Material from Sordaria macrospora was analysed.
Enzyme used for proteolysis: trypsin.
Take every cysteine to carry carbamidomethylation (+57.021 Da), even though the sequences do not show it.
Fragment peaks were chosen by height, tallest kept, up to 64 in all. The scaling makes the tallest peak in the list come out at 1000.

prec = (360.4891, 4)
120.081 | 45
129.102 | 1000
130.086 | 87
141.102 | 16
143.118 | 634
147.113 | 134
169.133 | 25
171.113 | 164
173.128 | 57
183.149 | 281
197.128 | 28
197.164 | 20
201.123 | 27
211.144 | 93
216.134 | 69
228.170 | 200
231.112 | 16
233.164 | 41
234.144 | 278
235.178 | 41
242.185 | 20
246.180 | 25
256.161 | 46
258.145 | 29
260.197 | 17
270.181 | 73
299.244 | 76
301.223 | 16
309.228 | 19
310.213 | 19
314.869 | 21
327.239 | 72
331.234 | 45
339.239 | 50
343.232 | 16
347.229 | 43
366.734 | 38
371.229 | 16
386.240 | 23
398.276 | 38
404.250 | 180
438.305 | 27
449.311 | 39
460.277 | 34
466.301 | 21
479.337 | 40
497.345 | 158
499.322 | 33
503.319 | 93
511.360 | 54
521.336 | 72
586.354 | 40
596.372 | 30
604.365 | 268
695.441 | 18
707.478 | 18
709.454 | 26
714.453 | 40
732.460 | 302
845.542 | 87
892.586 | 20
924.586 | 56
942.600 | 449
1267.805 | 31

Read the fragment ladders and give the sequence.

The precursor at m/z 360.4891 with charge 4+ has a neutral mass of 1437.927 Da.

The y ions, taken from the C-terminus, build up from water plus a proton (19.018):
y1 147.113: +128.095 = K
y2 234.144: +87.031 = S
y3 347.229: +113.085 = L/I
y4 404.250: +57.021 = G
y5 503.319: +99.069 = V
y6 604.365: +101.046 = T
y7 732.460: +128.095 = K
y8 845.542: +113.082 = L/I
y9 942.600: +97.058 = P
Taking the last y ion from MH+ leaves 496.33 = an open gap

The b ladder begins at 1.007 (a proton) and is read from the N-terminus:
b2 171.113: +170.106 = perhaps A + V, or G + L/I (order unknown)
b3 270.181: +99.068 = V
b4 398.276: +128.095 = K
b5 497.345: +99.069 = V
b7 707.478: +210.133 = perhaps L/I + P (order unknown)

That gives [170.106]VKVPLKTVGLSK; these steps do not settle the rest. I and L are not distinguished.

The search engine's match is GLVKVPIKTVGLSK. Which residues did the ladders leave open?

170.106: GL, 170.106 by calculation
Its calculated mass is 1437.928 Da, and the precursor gives 1437.927.

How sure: 99%
Interpreted peaks:
147.113 → y1
234.144 → y2
347.229 → y3
404.250 → y4
503.319 → y5
604.365 → y6
732.460 → y7
366.734 → y7²⁺
845.542 → y8
942.600 → y9
314.869 → y9³⁺
521.336 → y10²⁺
171.113 → b2
270.181 → b3
398.276 → b4
497.345 → b5
707.478 → b7
129.102 → y1-H2O
130.086 → y1-NH3
216.134 → y2-H2O
386.240 → y4-H2O
586.354 → y6-H2O
714.453 → y7-H2O
924.586 → y9-H2O
479.337 → b5-H2O
143.118 → a2
242.185 → a3
169.133 → int(VP-CO)
173.128 → int(TV-CO)
183.149 → int(PI-CO)
197.128 → int(VP)
201.123 → int(TV)
211.144 → int(PI)
228.170 → int(VK)
258.145 → int(TVG)
310.213 → int(VPI)
327.239 → int(VKV)
339.239 → int(PIK)
343.232 → int(IKT)
371.229 → int(TVGL)
438.305 → int(KVPI)
596.372 → int(PIKTVG)